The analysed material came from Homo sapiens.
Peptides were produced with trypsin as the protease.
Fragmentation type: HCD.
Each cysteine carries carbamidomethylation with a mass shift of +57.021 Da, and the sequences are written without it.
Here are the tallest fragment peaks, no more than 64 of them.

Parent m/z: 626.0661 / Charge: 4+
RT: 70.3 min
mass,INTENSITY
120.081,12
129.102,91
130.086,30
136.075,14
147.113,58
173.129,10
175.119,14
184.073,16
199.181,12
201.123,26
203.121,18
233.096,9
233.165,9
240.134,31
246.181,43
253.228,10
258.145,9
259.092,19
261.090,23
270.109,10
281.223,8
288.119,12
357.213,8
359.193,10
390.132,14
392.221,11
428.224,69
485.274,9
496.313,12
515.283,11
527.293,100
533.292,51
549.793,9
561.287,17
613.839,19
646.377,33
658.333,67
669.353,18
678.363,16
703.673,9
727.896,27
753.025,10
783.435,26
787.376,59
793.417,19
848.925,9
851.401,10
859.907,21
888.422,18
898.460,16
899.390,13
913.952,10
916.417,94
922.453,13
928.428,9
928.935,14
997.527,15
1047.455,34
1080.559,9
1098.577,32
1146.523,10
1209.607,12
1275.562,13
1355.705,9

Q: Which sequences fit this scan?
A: (carb)-RLDVMEEMVEKTVDHLGTEVK
Est. probability: 0.99

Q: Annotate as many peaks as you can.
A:
m/z 129.102: y1-H2O
m/z 130.086: y1-NH3
m/z 147.113: y1
m/z 173.129: internal TV-CO
m/z 201.123: internal TV
m/z 233.096: internal ME-CO
m/z 246.181: y2
m/z 258.145: y5-H2O 2+
m/z 259.092: internal EE
m/z 261.090: internal ME
m/z 270.109: internal GTE-H2O
m/z 288.119: internal GTE
m/z 357.213: y3-H2O
m/z 359.193: internal EKT
m/z 390.132: internal MEE
m/z 392.221: y7 2+
m/z 428.224: b3
m/z 515.283: y5-H2O
m/z 527.293: b4
m/z 533.292: y5
m/z 549.793: y10 2+
m/z 613.839: y11 2+
m/z 646.377: y6
m/z 658.333: b5
m/z 669.353: y12-H2O 2+
m/z 678.363: y12 2+
m/z 727.896: y13 2+
m/z 783.435: y7
m/z 787.376: b6
m/z 793.417: y14 2+
m/z 848.925: y15-H2O 2+
m/z 851.401: b14-NH3 2+
m/z 859.907: b14 2+
m/z 888.422: a7
m/z 898.460: y8
m/z 899.390: b7-NH3
m/z 913.952: y16-NH3 2+
m/z 916.417: b7
m/z 922.453: y16 2+
m/z 928.428: b15 2+
m/z 928.935: b15 2+ isotope
m/z 997.527: y9
m/z 1047.455: b8
m/z 1080.559: y10-H2O
m/z 1098.577: y10
m/z 1146.523: b9
m/z 1275.562: b10
m/z 1355.705: y12

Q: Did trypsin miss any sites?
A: Yes: after R1 and K11 (2 in all).

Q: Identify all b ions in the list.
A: b3, b4, b5, b6, b7, b8, b9, b10, b14 and b15.

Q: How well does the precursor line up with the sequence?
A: The calculated m/z equals 626.0648; accordingly, the error equals +2.1 ppm.